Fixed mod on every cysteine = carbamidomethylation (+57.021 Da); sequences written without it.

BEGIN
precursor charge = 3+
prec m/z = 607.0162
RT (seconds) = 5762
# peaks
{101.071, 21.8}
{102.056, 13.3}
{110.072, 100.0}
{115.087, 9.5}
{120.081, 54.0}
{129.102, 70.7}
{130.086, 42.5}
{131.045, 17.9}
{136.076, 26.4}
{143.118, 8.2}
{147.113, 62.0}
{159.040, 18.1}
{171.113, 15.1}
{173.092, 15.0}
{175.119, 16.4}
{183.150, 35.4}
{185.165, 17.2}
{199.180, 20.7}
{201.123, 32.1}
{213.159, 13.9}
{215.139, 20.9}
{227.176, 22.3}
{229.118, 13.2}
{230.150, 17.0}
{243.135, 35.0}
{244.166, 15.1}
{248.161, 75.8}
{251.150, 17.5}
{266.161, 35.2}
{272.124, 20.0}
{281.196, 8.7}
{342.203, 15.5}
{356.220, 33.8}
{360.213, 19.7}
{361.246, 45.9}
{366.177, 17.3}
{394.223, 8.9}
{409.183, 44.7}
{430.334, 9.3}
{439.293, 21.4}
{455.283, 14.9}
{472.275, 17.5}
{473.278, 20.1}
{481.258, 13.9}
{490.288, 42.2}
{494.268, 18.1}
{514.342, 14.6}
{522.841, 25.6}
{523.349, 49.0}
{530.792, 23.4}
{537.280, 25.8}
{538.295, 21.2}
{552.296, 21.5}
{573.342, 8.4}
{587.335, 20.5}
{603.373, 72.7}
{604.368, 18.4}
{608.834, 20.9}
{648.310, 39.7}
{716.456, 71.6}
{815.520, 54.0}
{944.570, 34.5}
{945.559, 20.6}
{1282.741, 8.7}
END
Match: (+43.01)-DLHKPIQEVIIELTK
Assignment confidence: very strong, 99%
Lower-ranked matches: none close
Molecular formula: C82H139N21O25 | Monoisotopic mass: 1818.0251 Da | Mass error: +0.9 ppm | Intensity explained: 67% | Organism: Homo sapiens | Neutral mass: 1818.027 Da | Residues the ladder does not order: P5-Q7
Identified fragments:
101.07 → Imm-Q
102.06 → Imm-E
110.07 → Imm-H
129.10 → y1-H2O
130.09 → y1-NH3
131.05 → a1
147.11 → y1
159.04 → b1
185.17 → int. VI-CO
199.18 → int. II-CO
201.12 → int. EV-CO
213.16 → int. VI
215.14 → int. LT
227.18 → int. II
229.12 → int. EV
230.15 → y2-H2O
243.14 → int. IE
248.16 → y2
251.15 → int. LH
266.16 → int. HK
272.12 → b2
342.20 → int. EVI
356.22 → int. IIE
361.25 → y3
409.18 → b3
472.28 → y4-H2O
490.29 → y4
537.28 → b4
552.30 → b9(2+)
603.37 → y5
608.83 → b10(2+)
716.46 → y6
815.52 → y7
944.57 → y8

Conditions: Source organism: Homo sapiens. Recorded for this sample: material: liver tissue; method: LC-MS/MS, Q Exactive HF. Proteins were proteolysed with trypsin. Fragmentation by HCD.